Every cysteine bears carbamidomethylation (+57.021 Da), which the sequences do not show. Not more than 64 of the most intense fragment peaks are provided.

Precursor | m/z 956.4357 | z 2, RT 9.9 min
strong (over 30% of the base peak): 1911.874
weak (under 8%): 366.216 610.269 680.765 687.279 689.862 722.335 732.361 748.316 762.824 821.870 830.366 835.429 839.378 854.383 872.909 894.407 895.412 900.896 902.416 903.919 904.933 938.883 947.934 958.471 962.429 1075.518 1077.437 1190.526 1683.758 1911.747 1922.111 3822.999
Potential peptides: {"LDHDGAILDVDEDDIEK": "strong, 90%"}
Mods: none
Molecular formula: C80H126N20O34
Precursor mass error: -9.2 ppm
Intensity explained: 75%
Bond coverage: 5 of 16
From protein: Unconventional myosin-XVIIIa (Myo18a, Q9JMH9)
Protein positions: 382-398
Species: Mus musculus
Residues whose order the peaks leave open: L1-D2, H3-I7, V10-D11, E12-K17
Fragment assignments:
722.335: b7
748.316: y6
835.429: b8
947.934: precursor-NH3^2+
962.429: y8
1077.437: y9
1190.526: y10
1683.758: y15
1911.874: precursor

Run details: The sample originates from Mus musculus. Enzymatic digestion was performed using trypsin. Source instrument: timsTOF Pro.